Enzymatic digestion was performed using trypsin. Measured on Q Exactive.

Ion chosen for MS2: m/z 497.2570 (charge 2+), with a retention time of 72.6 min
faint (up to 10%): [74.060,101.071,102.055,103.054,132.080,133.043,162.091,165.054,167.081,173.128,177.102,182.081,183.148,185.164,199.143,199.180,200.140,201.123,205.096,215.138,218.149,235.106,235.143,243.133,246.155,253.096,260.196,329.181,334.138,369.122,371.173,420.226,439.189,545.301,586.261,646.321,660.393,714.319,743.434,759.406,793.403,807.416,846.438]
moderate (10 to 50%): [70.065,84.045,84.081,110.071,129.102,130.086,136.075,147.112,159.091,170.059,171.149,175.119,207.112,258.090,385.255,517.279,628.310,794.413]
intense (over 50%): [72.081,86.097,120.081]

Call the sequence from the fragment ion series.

The precursor ion at m/z 497.2570 carries charge 2+, so its neutral mass is 992.499 Da.

y series read C-terminus first; origin at water plus a proton (19.018):
y1 147.112: +128.094 = K
y2 260.196: +113.084 = L/I
y3 420.226: +160.030 = C(+57.02)
y4 517.279: +97.053 = P
y5 646.321: +129.042 = E
y6 759.406: +113.085 = L/I
y7 846.438: +87.032 = S
Remaining mass between the last y ion and MH+: 147.07 = F

FSIEPC[Carbamidomethyl]IK is the matched peptide, and its calculated mass is 992.500 Da. The mass differences alone cannot distinguish L from I.

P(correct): 0.99
Peak identities:
| m/z | ion |
|---|---|
| 70.065 | immonium P |
| 84.045 | immonium E-18 |
| 84.081 | immonium K-17 |
| 86.097 | immonium L/I |
| 102.055 | immonium E |
| 120.081 | immonium F |
| 129.102 | y1-18 |
| 130.086 | y1-17 |
| 133.043 | immonium C(cam) |
| 147.112 | y1 |
| 173.128 | int SI-28 |
| 201.123 | int SI |
| 207.112 | a2 |
| 215.138 | int IE-28 |
| 235.106 | b2 |
| 243.133 | int IE |
| 258.090 | int PC[Carbamidomethyl] |
| 260.196 | y2 |
| 371.173 | int PC[Carbamidomethyl]I |
| 420.226 | y3 |
| 517.279 | y4 |
| 628.310 | y5-18 |
| 646.321 | y5 |
| 759.406 | y6 |
| 846.438 | y7 |